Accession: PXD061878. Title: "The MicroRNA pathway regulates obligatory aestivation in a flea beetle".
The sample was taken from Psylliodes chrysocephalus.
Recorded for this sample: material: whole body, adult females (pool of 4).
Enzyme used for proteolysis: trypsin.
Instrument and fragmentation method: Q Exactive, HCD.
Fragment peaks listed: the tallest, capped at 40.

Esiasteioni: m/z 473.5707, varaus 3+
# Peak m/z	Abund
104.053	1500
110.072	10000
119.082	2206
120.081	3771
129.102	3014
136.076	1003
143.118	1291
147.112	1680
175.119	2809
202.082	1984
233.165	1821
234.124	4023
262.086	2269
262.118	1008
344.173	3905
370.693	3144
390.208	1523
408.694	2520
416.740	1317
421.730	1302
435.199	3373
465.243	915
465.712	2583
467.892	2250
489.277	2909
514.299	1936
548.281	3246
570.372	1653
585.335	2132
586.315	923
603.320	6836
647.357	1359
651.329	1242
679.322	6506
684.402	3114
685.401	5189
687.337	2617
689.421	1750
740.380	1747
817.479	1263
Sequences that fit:
1) RYDLMHNVNTR (confidence 99%)
PTMs: none | Share of listed intensity explained: 50% | Bonds covered: 7 of 10 | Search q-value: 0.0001 | Protein: Hydroxysteroid dehydrogenase-like protein 2 (PSYICH_LOCUS8619, A0A9P0GF12) | Neutral mass: 1417.690 Da
Fragment matches: y1 = 175.119; y3 = 390.208; y4 = 489.277; y5 = 603.320; y6 = 740.380; y6^2 = 370.693; b3 = 435.199; b4 = 548.281; b5 = 679.322; b6^2 = 408.694; b7^2 = 465.712; a5 = 651.329; prec-17^3 = 467.892; M immonium = 104.053; H immonium = 110.072; Y immonium = 136.076